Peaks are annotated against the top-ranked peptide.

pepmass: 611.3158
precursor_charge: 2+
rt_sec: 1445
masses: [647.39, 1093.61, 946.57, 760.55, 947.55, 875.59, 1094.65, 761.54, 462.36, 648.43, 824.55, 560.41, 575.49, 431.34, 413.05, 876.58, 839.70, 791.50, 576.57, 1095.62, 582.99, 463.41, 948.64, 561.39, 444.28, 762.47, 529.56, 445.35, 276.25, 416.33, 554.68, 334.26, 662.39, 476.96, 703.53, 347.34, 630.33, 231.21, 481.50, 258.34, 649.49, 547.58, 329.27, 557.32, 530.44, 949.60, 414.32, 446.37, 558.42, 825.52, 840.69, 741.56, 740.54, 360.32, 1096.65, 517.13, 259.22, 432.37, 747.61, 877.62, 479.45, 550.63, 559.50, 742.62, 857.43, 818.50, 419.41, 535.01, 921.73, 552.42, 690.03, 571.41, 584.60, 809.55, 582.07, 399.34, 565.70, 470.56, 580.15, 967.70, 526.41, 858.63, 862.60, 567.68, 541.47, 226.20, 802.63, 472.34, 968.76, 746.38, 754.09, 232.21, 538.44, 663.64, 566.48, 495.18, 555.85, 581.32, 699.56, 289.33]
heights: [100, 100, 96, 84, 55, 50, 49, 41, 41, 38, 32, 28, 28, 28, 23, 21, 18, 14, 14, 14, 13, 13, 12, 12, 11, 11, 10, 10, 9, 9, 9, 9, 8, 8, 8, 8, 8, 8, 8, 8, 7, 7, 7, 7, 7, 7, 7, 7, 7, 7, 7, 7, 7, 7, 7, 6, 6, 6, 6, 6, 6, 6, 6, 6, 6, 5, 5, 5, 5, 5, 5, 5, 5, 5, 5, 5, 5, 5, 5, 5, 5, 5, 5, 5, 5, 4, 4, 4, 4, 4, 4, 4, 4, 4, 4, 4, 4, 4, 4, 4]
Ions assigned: {"y2 +NR": 289.33, "y3 +A": 360.32, "y4 +A": 431.34, "y5 +E": 560.41, "y6 +S": 647.39, "y7 +L": 760.55, "y8 +D": 875.59, "y9 +A": 946.57, "y10 +F": 1093.61, "b2 +KF": 276.25, "b3 +A": 347.34, "b4 +D": 462.36, "b5 +L": 575.49, "b6 +S": 662.39, "b7 +E": 791.50, "b8 +A": 862.60, "y4-NH3": 414.32, "b2-H2O": 258.34, "b3-H2O": 329.27, "b4-H2O": 444.28, "b5-H2O": 557.32, "y4+i": 432.37, "b4+i": 463.41, "y5+i": 561.39, "b5+i": 576.57, "y6+i": 648.43, "y7+i": 761.54, "y8+i": 876.58, "y9+i": 947.55, "y10+i": 1094.65}
Likeliest peptide: KFADLSEAANR
Probability correct: 0.99
Also possible: none
PTMs: none
Calculated mass: 1220.6149 Da
Protein: Vimentin (VIM, P08670)
Location: 294-304
Measured neutral mass: 1220.617 Da
Specificity: one end was not made by the enzyme
Order taken from the database: N10-R11

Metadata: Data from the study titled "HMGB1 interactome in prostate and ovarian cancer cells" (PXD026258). The sample under study is from Homo sapiens. Recorded for this sample: material: cancer cells. enzyme=trypsin. Fragmentation was carried out by CID, with LTQ Orbitrap Velos as the instrument. Fragment masses are of low resolution, good to about 0.5 m/z.